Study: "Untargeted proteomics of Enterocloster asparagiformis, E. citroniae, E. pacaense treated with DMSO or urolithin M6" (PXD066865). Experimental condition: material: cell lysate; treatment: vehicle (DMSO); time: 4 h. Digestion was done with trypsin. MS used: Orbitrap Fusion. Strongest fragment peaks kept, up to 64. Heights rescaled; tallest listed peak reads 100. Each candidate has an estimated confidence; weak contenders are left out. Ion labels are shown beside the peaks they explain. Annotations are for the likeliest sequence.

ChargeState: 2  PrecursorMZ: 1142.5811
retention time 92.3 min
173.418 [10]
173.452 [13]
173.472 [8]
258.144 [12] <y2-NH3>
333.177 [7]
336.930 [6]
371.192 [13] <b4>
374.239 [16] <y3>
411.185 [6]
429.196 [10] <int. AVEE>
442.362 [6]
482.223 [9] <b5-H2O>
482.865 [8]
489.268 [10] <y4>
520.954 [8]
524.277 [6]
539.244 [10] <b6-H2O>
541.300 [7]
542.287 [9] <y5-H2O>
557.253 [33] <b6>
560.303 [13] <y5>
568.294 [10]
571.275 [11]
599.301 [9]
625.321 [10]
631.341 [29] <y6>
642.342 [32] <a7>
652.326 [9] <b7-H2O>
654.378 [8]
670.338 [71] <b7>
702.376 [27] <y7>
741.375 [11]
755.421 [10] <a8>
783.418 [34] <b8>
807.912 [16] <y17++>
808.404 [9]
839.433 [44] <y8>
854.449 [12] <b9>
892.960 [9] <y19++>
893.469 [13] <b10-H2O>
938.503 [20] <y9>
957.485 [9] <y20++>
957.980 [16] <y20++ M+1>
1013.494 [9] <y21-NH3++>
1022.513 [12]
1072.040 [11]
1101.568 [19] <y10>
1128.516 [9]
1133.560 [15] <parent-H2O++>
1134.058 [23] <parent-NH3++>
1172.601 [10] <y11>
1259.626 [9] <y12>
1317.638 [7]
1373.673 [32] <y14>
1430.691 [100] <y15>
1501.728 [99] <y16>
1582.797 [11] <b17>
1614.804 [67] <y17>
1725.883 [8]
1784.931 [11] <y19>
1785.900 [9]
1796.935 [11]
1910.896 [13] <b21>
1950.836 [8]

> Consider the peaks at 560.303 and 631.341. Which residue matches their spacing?
For a gap of 71.038, the match is alanine (A), with residue mass 71.037.

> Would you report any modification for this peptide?
No, there is none to report.

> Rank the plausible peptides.
AAVEEGIIAGGGSAYVHAAADVQK (confidence 0.99)

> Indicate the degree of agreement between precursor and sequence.
The computed m/z is 1142.5820; the error is therefore -0.8 ppm.

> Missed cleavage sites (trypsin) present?
None.